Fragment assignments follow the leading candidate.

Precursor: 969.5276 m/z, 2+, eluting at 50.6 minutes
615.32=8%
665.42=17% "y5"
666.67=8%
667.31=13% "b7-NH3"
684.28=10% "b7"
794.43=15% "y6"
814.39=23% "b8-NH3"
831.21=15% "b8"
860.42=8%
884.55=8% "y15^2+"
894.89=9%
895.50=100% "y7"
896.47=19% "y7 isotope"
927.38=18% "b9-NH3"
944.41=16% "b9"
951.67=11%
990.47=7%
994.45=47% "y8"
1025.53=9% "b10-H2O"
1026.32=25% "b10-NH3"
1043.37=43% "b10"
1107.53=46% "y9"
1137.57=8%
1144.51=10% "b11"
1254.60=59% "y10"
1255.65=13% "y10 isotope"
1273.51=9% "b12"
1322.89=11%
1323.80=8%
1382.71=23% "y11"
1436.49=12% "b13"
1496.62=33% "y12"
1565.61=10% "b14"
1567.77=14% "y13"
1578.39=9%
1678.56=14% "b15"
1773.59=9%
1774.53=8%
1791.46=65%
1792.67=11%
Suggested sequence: GLEAANQFLVTEYELIK
Confidence: 90%
Mods: none | Precursor mass error: +13.4 ppm | Bond coverage: 13 of 16 | Source protein: R-phenyllactate dehydratase beta subunit (fldC, A0A136WEH2) | Location: 129-145 | Neutral mass: 1937.041 Da | Order taken from the database: G1-L2, E3-A4, I16-K17

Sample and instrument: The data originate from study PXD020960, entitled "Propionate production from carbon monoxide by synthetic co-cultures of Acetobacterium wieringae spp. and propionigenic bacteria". Organisms in this study: Acetobacterium wieringae and Anaerotignum neopropionicum DSM 3847. Sample details: strain: Acetobacterium wieringae strain JM + Anaerotignum neopropionicum DSM 3847; material: cell pellet; treatment: carbon monoxide with 20 mM acetate; medium: basal medium with 1 mM formate, 0.1 g/L yeast extract, 20 mM acetate, CO/N2/CO2 (50:30:20) headspace; time: day 15; extract: SDS lysate, in-gel trypsin digest; fraction: gel slice 2. The proteins underwent trypsin digestion. Acquired on LTQ Orbitrap with CID. Fragment masses are of low resolution, good to about 0.5 m/z.